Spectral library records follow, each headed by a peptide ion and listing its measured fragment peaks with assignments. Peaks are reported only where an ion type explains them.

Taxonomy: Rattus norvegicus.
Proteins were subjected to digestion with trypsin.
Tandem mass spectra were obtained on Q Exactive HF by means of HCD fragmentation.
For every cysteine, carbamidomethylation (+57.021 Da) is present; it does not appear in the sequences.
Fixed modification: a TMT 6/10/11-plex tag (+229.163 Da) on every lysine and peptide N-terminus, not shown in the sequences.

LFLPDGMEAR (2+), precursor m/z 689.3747
102.055	21 <Imm-E>
104.053	13 <Imm-M>
112.087	8 <Imm-R-NH3>
120.081	31 <Imm-F>
158.093	10 <y1-NH3>
175.119	65 <y1>
230.171	100 <cleaved tag>
246.156	62 <y2>
315.260	27 <a1>
343.254	46 <b1>
563.261	98 <y5>
603.409	58 <b3>
775.343	29 <y7>
815.487	42 <b5>
1035.493	29 <y9>
Certainty: 0.99

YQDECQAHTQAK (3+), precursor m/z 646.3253
101.071	13 <Imm-Q>
110.072	100 <Imm-H>
133.043	15 <Imm-C(cam)>
230.170	49 <cleaved tag>
376.276	29 <y1>
398.237	16 <y5-H2O 2+>
407.244	20 <y5 2+>
447.316	40 <y2>
558.342	11 <y3-NH3>
575.372	57 <y3>
631.276	11 <b8 2+>
631.779	12 <b8 2+ M+1>
636.320	32 <b3>
640.322	50 <prec-H2O 3+>
640.655	73 <prec-NH3 3+>
672.791	8 <b9-H2O 2+>
676.420	88 <y4>
681.798	13 <b9 2+>
765.360	32 <b4>
813.480	23 <y5>
884.515	8 <y6>
925.393	12 <b5>
1053.446	30 <b6>
1096.493	8 <a7>
1124.491	51 <b7>
Certainty: 0.99